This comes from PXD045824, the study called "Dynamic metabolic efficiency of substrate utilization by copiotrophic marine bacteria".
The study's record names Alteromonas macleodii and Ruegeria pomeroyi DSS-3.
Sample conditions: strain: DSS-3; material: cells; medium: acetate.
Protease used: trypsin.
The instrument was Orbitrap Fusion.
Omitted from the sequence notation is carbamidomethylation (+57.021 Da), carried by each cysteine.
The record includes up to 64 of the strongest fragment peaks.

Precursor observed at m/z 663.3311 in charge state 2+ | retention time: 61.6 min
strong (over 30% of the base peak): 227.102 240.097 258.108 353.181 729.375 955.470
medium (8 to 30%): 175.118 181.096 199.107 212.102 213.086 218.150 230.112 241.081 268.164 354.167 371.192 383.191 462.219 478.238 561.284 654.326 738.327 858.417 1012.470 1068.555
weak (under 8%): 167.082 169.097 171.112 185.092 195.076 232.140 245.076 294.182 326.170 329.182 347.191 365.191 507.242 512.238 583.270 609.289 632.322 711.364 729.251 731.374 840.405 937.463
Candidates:
* QELPEPAVDEAK [99%]
Monoisotopic mass: 1324.6511 Da; Matched intensity: 85%; Protein: Mitochondrial inner membrane protein (SPO3852, Q5LLR9); Residues: 39-50; Precursor neutral mass: 1324.648 Da
Peak labels: 218.150 y2+, 347.191 y3+, 462.219 y4+, 561.284 y5+, 632.322 y6+, 729.375 y7+, 365.191 y7++, 858.417 y8+, 955.470 y9+, 478.238 y9++, 1068.555 y10+, 258.108 b2+, 371.192 b3+, 329.182 y3-H2O+, 711.364 y7-H2O+, 840.405 y8-H2O+, 937.463 y9-H2O+, 240.097 b2-H2O+, 241.081 b2-NH3+, 353.181 b3-H2O+, 354.167 b3-NH3+, 230.112 a2+, 654.326 prec-H2O++, 169.097 int(PA), 171.112 int(AV), 199.107 int(PE-CO), 227.102 int(PE), 245.076 int(DE), 268.164 int(PAV), 383.191 int(PAVD), 583.270 int(PAVDEA), 609.289 int(PEPAVD)